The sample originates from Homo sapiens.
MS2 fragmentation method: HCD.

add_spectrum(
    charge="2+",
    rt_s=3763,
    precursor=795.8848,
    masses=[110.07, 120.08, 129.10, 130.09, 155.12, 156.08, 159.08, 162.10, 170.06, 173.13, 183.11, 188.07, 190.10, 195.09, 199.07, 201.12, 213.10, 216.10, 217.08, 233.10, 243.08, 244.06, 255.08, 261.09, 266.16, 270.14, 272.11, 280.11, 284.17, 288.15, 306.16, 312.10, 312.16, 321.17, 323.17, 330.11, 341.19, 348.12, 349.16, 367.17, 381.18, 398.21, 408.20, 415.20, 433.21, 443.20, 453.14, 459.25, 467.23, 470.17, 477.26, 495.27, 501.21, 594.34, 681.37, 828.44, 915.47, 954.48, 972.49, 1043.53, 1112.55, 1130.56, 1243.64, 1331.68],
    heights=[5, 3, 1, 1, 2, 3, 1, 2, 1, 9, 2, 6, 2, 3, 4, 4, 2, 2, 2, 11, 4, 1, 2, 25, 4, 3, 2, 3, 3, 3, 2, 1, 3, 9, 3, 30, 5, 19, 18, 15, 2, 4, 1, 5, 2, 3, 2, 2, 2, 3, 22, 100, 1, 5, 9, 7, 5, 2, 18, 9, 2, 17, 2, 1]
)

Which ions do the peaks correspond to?
ion	m/z
y2	284.17
y4	398.21
y5	495.27
y6	594.34
y7	681.37
y8	828.44
y9	915.47
y10	972.49
y11	1043.53
y12	1130.56
y13	1243.64
b2	261.09
b3	348.12
y1-H2O	129.10
y1-NH3	130.09
y2-H2O	266.16
y10-H2O	954.48
y12-H2O	1112.55
b2-H2O	243.08
b3-H2O	330.11
b4-H2O	443.20
a2	233.10
SA internal	159.08
SI-CO internal	173.13
SI-H2O internal	183.11
ES-H2O internal	199.07
SI internal	201.12
SAG internal	216.10
ES internal	217.08
SIS-H2O internal	270.14
SIS internal	288.15
PGGH internal	349.16
imm. H	110.07
imm. F	120.08

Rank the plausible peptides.
MESISAGSFSVPGGHK
Probability: 99%

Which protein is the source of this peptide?
Guanylate-binding protein 6 (GBP6, Q6ZN66), residues 418 to 433.

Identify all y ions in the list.
y2, y4, y5, y6, y7, y8, y9, y10, y11, y12 and y13.

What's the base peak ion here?
The annotation at m/z 495.27 is y5, which stands for the last 5 residues (PGGHK), charge 1+.